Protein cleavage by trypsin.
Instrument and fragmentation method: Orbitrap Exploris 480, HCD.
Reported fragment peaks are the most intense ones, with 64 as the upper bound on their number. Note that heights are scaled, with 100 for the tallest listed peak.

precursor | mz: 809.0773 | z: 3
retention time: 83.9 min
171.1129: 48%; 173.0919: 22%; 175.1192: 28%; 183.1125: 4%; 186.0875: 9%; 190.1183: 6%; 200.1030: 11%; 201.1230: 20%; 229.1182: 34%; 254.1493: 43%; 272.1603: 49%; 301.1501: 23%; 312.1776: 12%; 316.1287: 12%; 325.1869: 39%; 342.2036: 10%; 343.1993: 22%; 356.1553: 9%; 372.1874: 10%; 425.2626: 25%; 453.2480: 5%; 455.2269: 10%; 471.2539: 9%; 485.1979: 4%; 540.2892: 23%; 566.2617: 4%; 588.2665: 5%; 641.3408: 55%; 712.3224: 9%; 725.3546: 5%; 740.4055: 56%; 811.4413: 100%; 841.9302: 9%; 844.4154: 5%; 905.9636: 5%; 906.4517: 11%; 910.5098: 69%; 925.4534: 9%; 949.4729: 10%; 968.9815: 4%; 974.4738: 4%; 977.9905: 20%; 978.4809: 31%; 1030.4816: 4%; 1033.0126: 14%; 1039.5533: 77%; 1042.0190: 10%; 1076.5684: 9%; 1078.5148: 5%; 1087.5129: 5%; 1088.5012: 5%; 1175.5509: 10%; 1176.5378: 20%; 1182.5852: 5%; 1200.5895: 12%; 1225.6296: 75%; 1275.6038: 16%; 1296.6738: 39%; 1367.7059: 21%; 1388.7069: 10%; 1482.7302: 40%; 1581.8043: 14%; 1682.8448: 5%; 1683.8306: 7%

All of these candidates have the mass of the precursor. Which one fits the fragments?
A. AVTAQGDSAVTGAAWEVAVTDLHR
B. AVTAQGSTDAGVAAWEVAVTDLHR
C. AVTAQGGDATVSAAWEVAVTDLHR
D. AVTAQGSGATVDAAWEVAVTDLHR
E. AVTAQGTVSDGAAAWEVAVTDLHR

Answer: D

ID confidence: 0.99
Identified fragments:
* 171.1129 = b(2)
* 173.0919 = TA internal
* 175.1192 = y(1)
* 183.1125 = VT-H2O internal
* 186.0875 = QG internal
* 200.1030 = AQ internal
* 201.1230 = VT internal
* 229.1182 = EV internal
* 254.1493 = b(3)-H2O
* 272.1603 = b(3)
* 301.1501 = TAQ internal
* 312.1776 = y(2)
* 316.1287 = WE internal
* 325.1869 = b(4)-H2O
* 343.1993 = b(4)
* 425.2626 = y(3)
* 453.2480 = b(5)-H2O
* 471.2539 = b(5)
* 540.2892 = y(4)
* 641.3408 = y(5)
* 725.3546 = b(9)-H2O
* 740.4055 = y(6)
* 811.4413 = y(7)
* 841.9302 = y(15)^2
* 844.4154 = b(10)
* 905.9636 = y(17)^2
* 910.5098 = y(8)
* 949.4729 = y(18)^2
* 968.9815 = y(19)-H2O^2
* 977.9905 = y(19)^2
* 1033.0126 = y(20)-H2O^2
* 1039.5533 = y(9)
* 1042.0190 = y(20)^2
* 1182.5852 = b(14)-H2O
* 1200.5895 = b(14)
* 1225.6296 = y(10)
* 1296.6738 = y(11)
* 1367.7059 = y(12)
* 1482.7302 = y(13)
* 1581.8043 = y(14)
* 1682.8448 = y(15)